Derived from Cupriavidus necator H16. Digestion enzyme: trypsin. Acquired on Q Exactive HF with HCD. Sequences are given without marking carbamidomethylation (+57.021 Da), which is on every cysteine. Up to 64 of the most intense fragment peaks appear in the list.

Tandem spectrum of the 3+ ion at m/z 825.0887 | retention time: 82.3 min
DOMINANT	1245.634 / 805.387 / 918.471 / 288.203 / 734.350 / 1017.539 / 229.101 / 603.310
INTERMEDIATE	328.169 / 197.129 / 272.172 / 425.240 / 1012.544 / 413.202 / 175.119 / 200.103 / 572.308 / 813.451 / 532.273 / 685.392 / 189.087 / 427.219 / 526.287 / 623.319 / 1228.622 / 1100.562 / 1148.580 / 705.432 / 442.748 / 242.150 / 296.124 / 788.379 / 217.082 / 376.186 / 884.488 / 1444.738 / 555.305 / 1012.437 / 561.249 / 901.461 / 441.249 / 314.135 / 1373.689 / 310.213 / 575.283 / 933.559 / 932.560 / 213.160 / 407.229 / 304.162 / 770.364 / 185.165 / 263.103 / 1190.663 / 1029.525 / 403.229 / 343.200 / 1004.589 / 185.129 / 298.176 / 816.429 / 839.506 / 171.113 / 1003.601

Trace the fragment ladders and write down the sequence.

Neutral mass 2472.244 Da (precursor m/z 825.0887, 3+).

Reading the y ions from the C-terminus, with water plus a proton (19.018) as the start:
y1 175.119: +156.101 = R
y2 288.203: +113.084 = L/I
y3 403.229: +115.026 = D
y4 532.273: +129.044 = E
y5 603.310: +71.037 = A
y6 734.350: +131.040 = M
y7 805.387: +71.037 = A
y8 918.471: +113.084 = L/I
y9 1017.539: +99.068 = V
y10 1148.580: +131.041 = M
y11 1245.634: +97.054 = P
y12 1373.689: +128.055 = Q
y13 1444.738: +71.049 = A
Taking the last y ion from MH+ leaves 1028.51 = a gap, not read here

b ladder, starting at 1.007 for a proton, read from the N-terminus:
b2 217.082: +216.075 = a gap that could be D + T, or E + S
b3 314.135: +97.053 = P
b4 413.202: +99.067 = V
b5 526.287: +113.085 = L/I
b7 788.379: +262.092 = a gap that could be D + F, or M + M
b8 901.461: +113.082 = L/I
b9 1029.525: +128.064 = Q
b10 1100.562: +71.037 = A
b11 1228.622: +128.060 = Q

Reading, N- to C-terminus: [216.075 Da]PVL[262.092 Da]LQAQPMVLAMAEDLR (unresolved stretches are given as masses). I and L are not distinguished.

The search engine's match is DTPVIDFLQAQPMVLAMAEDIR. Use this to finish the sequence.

Gap 216.075 -> DT (216.075)
Gap 262.092 -> DF (262.095)
Its calculated mass is 2472.239 Da, and the precursor gives 2472.244.

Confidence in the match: 99%
Annotation:
ion	m/z
y1	175.119
y2	288.203
y3	403.229
y4	532.273
y5	603.310
y6	734.350
y7	805.387
y8	918.471
y9	1017.539
y10	1148.580
y11	1245.634
y11 2+	623.319
y12	1373.689
y13	1444.738
b2	217.082
b3	314.135
b4	413.202
b5	526.287
b7	788.379
b8	901.461
b9	1029.525
b10	1100.562
b11	1228.622
b3-H2O	296.124
a2	189.087
internal LA	185.129
internal VI-CO	185.165
internal PV	197.129
internal QA	200.103
internal VI	213.160
internal PM	229.101
internal LQ	242.150
internal DF	263.103
internal TPV	298.176
internal PVI	310.213
internal PMV	328.169
internal IDF	376.186
internal PVID	425.240
internal LQAQ	441.249
internal PVIDF	572.308
internal PVIDFL	685.392